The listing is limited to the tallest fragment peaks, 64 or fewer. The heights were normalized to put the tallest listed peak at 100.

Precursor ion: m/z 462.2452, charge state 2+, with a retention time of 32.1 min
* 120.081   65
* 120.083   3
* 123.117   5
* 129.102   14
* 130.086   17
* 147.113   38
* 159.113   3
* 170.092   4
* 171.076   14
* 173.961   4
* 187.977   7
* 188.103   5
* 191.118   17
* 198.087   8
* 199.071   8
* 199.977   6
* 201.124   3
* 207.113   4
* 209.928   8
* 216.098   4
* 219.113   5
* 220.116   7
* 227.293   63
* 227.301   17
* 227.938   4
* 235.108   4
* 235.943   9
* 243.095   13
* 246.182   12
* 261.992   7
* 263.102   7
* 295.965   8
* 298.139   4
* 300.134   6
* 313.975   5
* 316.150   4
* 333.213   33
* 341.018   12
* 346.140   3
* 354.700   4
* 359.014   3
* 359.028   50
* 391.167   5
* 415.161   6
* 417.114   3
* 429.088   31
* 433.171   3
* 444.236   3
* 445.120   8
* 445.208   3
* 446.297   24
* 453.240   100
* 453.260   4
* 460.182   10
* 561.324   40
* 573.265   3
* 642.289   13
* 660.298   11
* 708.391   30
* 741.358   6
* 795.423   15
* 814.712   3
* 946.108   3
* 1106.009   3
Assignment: QSFDLSVK - near certain
Elemental formula: C41H66N10O14; Monoisotopic mass: 922.4760 Da; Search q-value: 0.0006; Protein match: Apolipoprotein B-100 (APOB, P04114); Species: Homo sapiens; Residues whose order the peaks leave open: none
Interpreted peaks: 120.08: imm F | 129.10: y1-H2O | 130.09: y1-NH3 | 147.11: y1 | 188.10: a2 | 198.09: b2-H2O | 199.07: b2-NH3 | 201.12: internal-LS | 207.11: internal-SF-CO | 216.10: b2 | 235.11: internal-SF | 246.18: y2 | 263.10: internal-FD | 298.14: internal-DLS-H2O | 316.15: internal-DLS | 333.21: y3 | 346.14: b3-NH3 | 354.70: y6^2 | 446.30: y4 | 453.24: precursor-H2O^2 | 460.18: b4-H2O | 561.32: y5 | 573.27: b5-H2O | 660.30: b6-H2O | 708.39: y6 | 795.42: y7

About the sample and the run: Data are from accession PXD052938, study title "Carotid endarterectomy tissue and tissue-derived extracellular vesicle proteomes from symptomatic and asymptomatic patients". Sample from Homo sapiens. The proteins underwent trypsin digestion. Acquisition: HCD on Orbitrap Exploris 480.